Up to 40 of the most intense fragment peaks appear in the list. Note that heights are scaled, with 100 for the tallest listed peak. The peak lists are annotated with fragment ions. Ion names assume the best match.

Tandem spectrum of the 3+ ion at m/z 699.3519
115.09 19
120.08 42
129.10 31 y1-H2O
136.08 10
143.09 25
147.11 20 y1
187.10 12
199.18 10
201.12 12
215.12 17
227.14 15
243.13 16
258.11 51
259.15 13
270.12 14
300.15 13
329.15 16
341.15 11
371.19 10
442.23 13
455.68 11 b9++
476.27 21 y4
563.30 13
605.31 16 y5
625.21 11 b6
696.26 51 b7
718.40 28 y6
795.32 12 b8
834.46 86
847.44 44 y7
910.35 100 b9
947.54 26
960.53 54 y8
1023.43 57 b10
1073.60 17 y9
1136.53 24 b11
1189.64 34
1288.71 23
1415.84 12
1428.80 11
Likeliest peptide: HN[Deamidated]GEADAVDLLLEIESIEK
Posterior probability: 0.95
Other candidates: none in contention
Modifications: deamidation on N2; Calculated monoisotopic mass: 2095.0321 Da; Neutral mass: 2095.034 Da; Order not fixed by the main ion series: H1-D6, S16-E18

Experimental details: enzyme=trypsin.